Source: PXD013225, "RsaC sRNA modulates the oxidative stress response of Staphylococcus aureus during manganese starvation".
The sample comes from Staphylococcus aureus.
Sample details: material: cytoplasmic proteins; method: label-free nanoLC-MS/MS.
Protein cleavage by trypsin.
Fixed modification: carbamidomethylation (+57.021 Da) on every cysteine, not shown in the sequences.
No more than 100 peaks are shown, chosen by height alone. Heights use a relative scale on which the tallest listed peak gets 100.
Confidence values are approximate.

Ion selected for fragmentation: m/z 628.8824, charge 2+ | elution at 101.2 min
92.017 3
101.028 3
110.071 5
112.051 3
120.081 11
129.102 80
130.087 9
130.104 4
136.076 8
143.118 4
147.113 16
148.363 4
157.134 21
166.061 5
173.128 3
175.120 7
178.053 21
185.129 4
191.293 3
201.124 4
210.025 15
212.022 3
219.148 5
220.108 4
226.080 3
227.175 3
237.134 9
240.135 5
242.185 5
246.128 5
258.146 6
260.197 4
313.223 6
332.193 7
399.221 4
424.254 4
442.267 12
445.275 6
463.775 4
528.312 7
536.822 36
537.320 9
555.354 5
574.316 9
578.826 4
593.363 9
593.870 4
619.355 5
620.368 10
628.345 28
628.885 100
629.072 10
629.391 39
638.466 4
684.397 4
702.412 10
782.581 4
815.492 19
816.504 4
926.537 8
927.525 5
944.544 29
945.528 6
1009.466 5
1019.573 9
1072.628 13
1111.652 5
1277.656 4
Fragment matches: 147.113: y1, 332.193: y3, 445.275: y4, 574.316: y5, 702.412: y6, 815.492: y7, 944.544: y8, 1072.628: y9, 536.822: y9^2+, 593.363: y10^2+, 185.129: b2, 313.223: b3, 442.267: b4, 555.354: b5, 129.102: y1-18, 130.087: y1-17, 258.146: y2-17, 684.397: y6-18, 926.537: y8-18, 927.525: y8-17, 463.775: y8-18^2+, 528.312: y9-17^2+, 424.254: b4-18, 157.134: a2, 620.368: p-17^2+, 628.885: p^2+, 242.185: internal LK, 130.104: y1-18 13C, 537.320: y9^2+ 13C, 593.870: y10^2+ 13C, 629.391: p^2+ 13C
Sequences that fit: {"ALKELKELGQK": "99%"}
Modified residues: none
Calculated mass: 1255.7500 Da
Explained intensity: 68%
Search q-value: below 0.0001
From protein: Formate acetyltransferase (pflB, Q99WZ7)
Species: Staphylococcus aureus
Neutral mass: 1255.750 Da
Stretches of unproven order: G9-Q10